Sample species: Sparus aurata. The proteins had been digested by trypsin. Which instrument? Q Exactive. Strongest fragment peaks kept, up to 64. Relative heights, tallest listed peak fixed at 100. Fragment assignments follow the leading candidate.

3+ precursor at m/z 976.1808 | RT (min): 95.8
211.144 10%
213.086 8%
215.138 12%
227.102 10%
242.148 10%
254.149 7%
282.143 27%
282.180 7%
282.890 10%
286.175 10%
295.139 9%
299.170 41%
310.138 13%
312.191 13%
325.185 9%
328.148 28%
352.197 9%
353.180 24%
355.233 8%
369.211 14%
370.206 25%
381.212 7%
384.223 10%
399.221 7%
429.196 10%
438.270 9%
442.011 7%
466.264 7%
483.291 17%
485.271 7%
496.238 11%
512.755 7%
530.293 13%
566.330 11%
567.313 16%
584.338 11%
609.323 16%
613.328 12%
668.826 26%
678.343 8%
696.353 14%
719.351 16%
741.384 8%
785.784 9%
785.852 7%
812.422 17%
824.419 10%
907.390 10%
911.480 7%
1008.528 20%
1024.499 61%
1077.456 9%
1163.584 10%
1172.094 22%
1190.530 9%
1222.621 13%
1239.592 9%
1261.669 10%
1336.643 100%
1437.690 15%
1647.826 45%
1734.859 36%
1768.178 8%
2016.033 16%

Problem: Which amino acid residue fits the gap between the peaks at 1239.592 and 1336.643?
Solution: Delta = 97.051; match: proline (P) (residue mass 97.053).

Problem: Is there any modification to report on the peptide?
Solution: No reportable modification.

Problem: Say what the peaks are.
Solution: y5 (613.328), y6 +Q (741.384), y7 +A (812.422), y9 +PD (1024.499), y9++ (512.755), y11 +SQ (1239.592), y12 +P (1336.643), y12++ (668.826), y13 +T (1437.690), y13++ (719.351), y15 +PL (1647.826), y15++ (824.419), y16 +S (1734.859), y19 +PAI (2016.033), y22++ +PET (1172.094), y23++ +T (1222.621), b3 +QAV (299.170), b4 +A (370.206), b5 +I (483.291), b6 +T (584.338), b9 +PET (911.480), b10 +P (1008.528), y22-NH3++ (1163.584), b3-NH3 (282.143), b4-H2O (352.197), b4-NH3 (353.180), b5-NH3 (466.264), b6-H2O (566.330), b6-NH3 (567.313), b13-H2O (1261.669), int(PL) (211.144), int(PD) (213.086), int(IT) (215.138), int(PE) (227.102), int(AVA) (242.148), int(PAI) (282.180), int(AIT) (286.175), int(TPE-H2O) (310.138), int(ITP) (312.191), int(TPE) (328.148), int(AVAI) (355.233), int(PAIS) (369.211), int(SPLT) (399.221), int(TPET) (429.196), int(PETPA) (496.238), int(PETPAI) (609.323)

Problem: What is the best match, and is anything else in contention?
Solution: QAVAITPETPAISPLTPSQPDAQHSELK (confidence 0.99)

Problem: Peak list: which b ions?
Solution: b3, b4, b5, b6, b9 and b10.